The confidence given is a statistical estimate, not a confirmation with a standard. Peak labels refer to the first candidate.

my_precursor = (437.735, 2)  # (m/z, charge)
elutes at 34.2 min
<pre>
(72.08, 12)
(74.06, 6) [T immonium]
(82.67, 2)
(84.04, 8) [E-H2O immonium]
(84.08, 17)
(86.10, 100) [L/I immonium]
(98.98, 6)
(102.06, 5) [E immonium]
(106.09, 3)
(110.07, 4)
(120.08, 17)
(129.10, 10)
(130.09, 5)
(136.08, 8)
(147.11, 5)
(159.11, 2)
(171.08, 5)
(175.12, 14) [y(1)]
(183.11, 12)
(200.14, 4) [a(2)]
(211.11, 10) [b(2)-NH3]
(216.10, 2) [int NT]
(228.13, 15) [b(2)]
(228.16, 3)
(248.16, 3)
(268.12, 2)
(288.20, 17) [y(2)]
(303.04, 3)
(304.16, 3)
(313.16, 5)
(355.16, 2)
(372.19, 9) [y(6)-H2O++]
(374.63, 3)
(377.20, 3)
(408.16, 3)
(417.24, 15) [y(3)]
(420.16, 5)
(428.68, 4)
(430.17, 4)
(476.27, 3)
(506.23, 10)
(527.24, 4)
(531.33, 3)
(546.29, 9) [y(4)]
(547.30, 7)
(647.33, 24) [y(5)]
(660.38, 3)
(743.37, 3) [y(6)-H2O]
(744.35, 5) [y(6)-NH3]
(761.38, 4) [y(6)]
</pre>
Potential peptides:
* LNTEEIR (confident)
Elemental formula: C36H63N11O14
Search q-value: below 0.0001
Source protein: Glucose-6-phosphate 1-dehydrogenase (zwf, A0ABN3ZDJ3)
Position in protein: 258-264
Species: Bacillus atrophaeus
Neutral mass: 873.455 Da
Residues the ladder does not order: none

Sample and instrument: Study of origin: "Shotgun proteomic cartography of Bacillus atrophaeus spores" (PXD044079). Sample from Bacillus atrophaeus ATCC 9372. The sample: strain: ATCC 9372; material: spores; extract: SDS-PAGE single band, trypsin digest. Proteins were subjected to digestion with trypsin. Run on Q Exactive HF.